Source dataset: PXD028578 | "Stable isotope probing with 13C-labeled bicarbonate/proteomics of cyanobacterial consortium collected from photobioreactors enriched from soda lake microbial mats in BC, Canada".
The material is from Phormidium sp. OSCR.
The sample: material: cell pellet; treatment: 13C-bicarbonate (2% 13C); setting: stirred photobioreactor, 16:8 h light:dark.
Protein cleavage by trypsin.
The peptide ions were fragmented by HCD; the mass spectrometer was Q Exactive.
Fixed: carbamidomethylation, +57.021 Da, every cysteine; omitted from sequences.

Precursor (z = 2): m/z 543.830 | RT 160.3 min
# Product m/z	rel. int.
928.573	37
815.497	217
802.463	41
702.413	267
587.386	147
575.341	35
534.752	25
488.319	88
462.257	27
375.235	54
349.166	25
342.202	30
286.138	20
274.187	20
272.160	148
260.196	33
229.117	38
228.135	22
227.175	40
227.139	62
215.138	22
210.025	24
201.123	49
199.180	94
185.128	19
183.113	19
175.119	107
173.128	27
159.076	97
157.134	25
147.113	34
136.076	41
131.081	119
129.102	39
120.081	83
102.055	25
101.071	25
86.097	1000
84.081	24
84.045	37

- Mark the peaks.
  [(86.10, "immonium L/I"), (131.08, "a2"), (157.13, "int AI-CO"), (159.08, "b2"), (173.13, "int TV-CO"), (175.12, "y1"), (183.11, "int TV-H2O"), (185.13, "int AI"), (199.18, "int IL-CO"), (201.12, "int TV"), (215.14, "int LT"), (227.18, "int IL"), (229.12, "int LD"), (272.16, "b3"), (274.19, "y2"), (342.20, "int ILD"), (375.24, "y3"), (488.32, "y4"), (587.39, "y5"), (702.41, "y6"), (815.50, "y7"), (928.57, "y8")]

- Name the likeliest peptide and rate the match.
  SAILDVLTVR [0.99]
Apparently also in the isolation window: DGINILSDLK (2+), giving y1 147.11, y2 260.20, b3 286.14, y4 462.26, y5 575.34, y7 802.46